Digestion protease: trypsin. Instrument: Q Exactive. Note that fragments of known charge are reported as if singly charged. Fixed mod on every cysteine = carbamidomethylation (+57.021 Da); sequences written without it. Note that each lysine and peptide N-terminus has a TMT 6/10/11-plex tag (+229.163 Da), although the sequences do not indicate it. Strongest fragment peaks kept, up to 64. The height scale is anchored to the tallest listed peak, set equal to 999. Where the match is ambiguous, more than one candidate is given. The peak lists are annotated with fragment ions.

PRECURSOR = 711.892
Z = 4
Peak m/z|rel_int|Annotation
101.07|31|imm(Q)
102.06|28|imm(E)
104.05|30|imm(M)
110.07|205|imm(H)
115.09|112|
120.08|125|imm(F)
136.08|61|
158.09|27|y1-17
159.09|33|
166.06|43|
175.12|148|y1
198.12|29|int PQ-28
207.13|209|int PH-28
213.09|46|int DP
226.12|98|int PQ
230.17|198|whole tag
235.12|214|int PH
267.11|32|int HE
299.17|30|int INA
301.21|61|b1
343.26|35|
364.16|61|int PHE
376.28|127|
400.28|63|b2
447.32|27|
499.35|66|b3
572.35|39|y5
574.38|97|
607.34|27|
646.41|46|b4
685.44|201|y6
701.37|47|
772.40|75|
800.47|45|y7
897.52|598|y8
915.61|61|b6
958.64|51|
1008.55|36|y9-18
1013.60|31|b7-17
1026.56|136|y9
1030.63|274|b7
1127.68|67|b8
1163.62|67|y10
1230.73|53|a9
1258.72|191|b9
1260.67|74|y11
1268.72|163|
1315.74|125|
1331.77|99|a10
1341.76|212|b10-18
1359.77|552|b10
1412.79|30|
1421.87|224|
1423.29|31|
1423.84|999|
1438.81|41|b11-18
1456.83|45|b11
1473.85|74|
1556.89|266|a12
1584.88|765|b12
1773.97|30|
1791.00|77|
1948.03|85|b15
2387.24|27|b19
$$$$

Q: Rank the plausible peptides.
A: AVVFLRDPMTPQPHEPDINALVR
Probability correct: 99%
Competing matches: none in contention

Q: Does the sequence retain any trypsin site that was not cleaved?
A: Missed sites: 1, after R6.

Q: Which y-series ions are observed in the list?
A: y1, y5, y6, y7, y8, y9, y10 and y11.